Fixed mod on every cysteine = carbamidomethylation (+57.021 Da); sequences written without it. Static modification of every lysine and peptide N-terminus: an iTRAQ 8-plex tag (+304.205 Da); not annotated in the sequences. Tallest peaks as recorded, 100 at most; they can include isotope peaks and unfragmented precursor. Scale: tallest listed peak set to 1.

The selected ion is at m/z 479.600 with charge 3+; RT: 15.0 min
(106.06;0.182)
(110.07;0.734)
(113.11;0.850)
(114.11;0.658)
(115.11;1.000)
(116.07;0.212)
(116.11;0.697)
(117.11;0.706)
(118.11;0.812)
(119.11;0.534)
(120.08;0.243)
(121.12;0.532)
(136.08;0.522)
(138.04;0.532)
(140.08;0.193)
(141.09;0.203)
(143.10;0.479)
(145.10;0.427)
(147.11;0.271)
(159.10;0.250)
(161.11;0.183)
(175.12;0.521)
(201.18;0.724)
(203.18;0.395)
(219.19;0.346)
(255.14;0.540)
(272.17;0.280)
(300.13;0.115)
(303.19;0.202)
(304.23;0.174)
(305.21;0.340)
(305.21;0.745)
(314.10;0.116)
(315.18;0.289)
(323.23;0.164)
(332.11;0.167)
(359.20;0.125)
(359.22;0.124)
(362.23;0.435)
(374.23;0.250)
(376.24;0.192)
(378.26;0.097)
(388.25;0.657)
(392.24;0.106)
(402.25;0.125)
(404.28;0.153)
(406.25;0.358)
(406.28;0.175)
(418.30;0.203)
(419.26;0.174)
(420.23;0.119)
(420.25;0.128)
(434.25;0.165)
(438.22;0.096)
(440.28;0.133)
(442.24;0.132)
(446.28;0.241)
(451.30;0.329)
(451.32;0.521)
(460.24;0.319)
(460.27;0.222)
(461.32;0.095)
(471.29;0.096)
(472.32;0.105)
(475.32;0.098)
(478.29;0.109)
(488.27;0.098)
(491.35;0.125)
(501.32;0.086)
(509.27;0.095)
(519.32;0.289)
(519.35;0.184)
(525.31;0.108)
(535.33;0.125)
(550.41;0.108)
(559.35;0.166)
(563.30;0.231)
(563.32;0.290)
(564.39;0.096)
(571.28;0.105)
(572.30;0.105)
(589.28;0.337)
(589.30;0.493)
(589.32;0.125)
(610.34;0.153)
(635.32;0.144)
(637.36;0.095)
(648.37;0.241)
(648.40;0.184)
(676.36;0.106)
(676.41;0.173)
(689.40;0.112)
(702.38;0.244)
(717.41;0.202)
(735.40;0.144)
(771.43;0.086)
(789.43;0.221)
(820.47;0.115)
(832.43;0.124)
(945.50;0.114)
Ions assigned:
- reporter, 115.11
- reporter, 113.11
- reporter, 118.11
- cleaved tag, 305.21
- reporter, 117.11
- reporter, 116.11
- reporter, 114.11
- y(2)-NH3, 255.14
- reporter, 119.11
- reporter, 121.12
- y(1), 175.12
- y(5), 589.30
- b(1), 406.25
- y(4), 460.24
- y(2), 272.17
- y(6), 702.38
- b(4)-H2O, 717.41
- b(2), 519.35
- y(4)-H2O, 442.24
- y(3), 359.20
- a(2), 491.35
- y(5)-H2O, 571.28
- a(1), 378.26
Potential peptides:
#1 TLESLETSPR, probability 99%
Mods: only the fixed ones; Molecular formula: C54[13C]7H105N16[15N]O22; Calculated mass: 1435.7825 Da; Matched intensity: 38%; Backbone bonds with an ion: 8 of 9; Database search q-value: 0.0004; From protein: Peptidyl-prolyl cis-trans isomerase (Ahy_A09g045088, A0A445BLI6); Residues: 249-258; Organism: Arachis hypogaea

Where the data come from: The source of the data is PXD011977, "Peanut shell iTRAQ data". Species: Arachis hypogaea. Recorded for this sample: run type: fraction series; material: shell; extract: high-pH reversed-phase peptide fraction; itraq channels: mixed treatment conditions. Enzymatic digestion was performed using trypsin. The mass spectrometer was TripleTOF 5600.